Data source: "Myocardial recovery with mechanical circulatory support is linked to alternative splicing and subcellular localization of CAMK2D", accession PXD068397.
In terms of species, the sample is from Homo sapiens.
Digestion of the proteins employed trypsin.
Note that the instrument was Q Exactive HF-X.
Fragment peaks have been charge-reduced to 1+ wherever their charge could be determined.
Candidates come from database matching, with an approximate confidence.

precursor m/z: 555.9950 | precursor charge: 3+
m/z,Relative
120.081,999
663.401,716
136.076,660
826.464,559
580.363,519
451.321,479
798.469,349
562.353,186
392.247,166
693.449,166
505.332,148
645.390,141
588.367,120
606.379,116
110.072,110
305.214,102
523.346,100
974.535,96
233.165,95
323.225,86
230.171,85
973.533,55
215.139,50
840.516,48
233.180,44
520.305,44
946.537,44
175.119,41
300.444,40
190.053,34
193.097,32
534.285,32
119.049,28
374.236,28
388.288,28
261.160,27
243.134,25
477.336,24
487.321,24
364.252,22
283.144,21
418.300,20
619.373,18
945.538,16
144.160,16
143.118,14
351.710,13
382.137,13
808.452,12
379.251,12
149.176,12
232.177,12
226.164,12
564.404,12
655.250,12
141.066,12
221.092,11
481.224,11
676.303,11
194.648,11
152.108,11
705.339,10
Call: [TMTpro]-SITGYFLEK[TMTpro] [0.99]
Elemental formula: C66[13C]14H126N12[15N]4O21; Calculated monoisotopic mass: 1664.9635 Da; Precursor mass error: -0.2 ppm; Intensity explained: 84%; Backbone bonds with an ion: 8 of 8; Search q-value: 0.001; From protein: Titin (TTN, Q8WZ42); Stretches of unproven order: none
Fragment matches: 451.321 (y1), 226.164 (y1^2+), 580.363 (y2), 693.449 (y3), 840.516 (y4), 392.247 (b1), 505.332 (b2), 606.379 (b3), 663.401 (b4), 826.464 (b5), 973.533 (b6), 562.353 (y2-18), 487.321 (b2-18), 588.367 (b3-18), 645.390 (b4-18), 808.452 (b5-18), 364.252 (a1), 477.336 (a2), 798.469 (a5), 945.538 (a6), 193.097 (internal-GY-28), 215.139 (internal-IT), 221.092 (internal-GY), 233.165 (internal-FL-28), 243.134 (internal-LE), 261.160 (internal-FL), 120.081 (Imm-F), 136.076 (Imm-Y), 305.214 (tag ion)